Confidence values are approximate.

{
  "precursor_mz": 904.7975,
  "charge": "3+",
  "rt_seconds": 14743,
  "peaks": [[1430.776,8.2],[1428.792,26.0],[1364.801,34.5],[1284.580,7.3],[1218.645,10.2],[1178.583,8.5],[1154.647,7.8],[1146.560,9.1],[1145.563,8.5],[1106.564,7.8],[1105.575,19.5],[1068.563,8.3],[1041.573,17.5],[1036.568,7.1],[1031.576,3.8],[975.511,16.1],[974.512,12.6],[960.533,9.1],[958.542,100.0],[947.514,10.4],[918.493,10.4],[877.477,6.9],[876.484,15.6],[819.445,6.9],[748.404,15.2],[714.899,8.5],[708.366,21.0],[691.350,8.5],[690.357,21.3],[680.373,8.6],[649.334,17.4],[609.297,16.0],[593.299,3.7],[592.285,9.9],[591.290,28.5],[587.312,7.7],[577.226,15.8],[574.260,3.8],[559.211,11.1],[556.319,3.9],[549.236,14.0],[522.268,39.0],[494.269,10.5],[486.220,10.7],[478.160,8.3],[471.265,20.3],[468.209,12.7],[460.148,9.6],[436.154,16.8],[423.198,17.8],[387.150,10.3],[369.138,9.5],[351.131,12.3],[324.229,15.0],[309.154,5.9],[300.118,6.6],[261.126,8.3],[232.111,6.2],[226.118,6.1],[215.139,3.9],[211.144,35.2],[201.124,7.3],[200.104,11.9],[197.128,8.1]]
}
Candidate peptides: {"ESTC[+57.0215]VPPNNVSVPLLM[+15.9949]PLVTLMER": 0.90}
Mods: carbamidomethylation on C4 and oxidation on M16 | Molecular formula: C117H198N30O37S3 | Monoisotopic mass: 2711.3696 Da | Error: +0.4 ppm | Share of listed intensity explained: 50% | From protein: Breast cancer anti-estrogen resistance protein 3 (BCAR3, O75815) | Residues: 696-719 | Species: Homo sapiens | Neutral mass: 2711.371 Da
Peak labels: 300.118 b(3)-H2O | 309.154 internal-PPN | 324.229 internal-PLL | 423.198 internal-PPNN | 460.148 b(4)-H2O | 471.265 y(8)-NH3^2 | 478.160 b(4) | 522.268 internal-PPNNV | 549.236 a(5) | 559.211 b(5)-H2O | 577.226 b(5) | 609.297 internal-PPNNVS | 649.334 y(5) | 714.899 y(12)^2 | 748.404 y(6) | 958.542 y(8) | 1041.573 y(9)-CH4SO | 1068.563 y(19)^2 | 1105.575 y(9) | 1218.645 y(10) | 1284.580 b(12) | 1364.801 y(12)-CH4SO | 1428.792 y(12)

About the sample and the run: The biological source of the sample is Homo sapiens. Sample details: material: cell line; strain: HEYA8. Enzyme: trypsin. Fragmentation mode: HCD.